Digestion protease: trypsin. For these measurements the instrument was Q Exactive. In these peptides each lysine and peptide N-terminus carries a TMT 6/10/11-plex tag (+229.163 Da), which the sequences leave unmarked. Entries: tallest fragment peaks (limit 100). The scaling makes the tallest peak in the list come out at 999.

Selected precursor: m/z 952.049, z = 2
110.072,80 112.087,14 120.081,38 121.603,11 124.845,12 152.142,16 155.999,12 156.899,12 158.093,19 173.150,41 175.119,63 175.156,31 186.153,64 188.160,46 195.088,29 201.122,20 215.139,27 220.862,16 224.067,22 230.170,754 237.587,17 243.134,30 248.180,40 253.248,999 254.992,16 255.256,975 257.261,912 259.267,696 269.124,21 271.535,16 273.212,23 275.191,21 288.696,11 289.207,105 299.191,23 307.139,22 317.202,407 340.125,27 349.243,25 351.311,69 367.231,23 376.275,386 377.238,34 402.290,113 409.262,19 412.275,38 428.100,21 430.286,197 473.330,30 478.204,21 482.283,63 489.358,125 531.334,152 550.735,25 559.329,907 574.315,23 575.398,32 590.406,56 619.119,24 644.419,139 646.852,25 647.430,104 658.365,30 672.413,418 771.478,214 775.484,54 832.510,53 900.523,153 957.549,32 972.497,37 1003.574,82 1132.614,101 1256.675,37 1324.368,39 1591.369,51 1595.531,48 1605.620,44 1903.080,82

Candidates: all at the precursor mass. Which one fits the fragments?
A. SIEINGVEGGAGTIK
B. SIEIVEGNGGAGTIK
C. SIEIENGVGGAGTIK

Choice B (SIEIVEGNGGAGTIK).

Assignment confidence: 99%
Annotation: y1 at 376.275, y2 at 489.358, y3 at 590.406, y4 at 647.430, y6 at 775.484, y7 at 832.510, y9 at 1003.574, y10 at 1132.614, b1 at 317.202, b2 at 430.286, b3 at 559.329, b4 at 672.413, b5 at 771.478, b6 at 900.523, b7 at 957.549, b11 at 1256.675, b2-H2O at 412.275, a1 at 289.207, a2 at 402.290, a3 at 531.334, a4 at 644.419, prec at 1903.080, tag ion at 230.170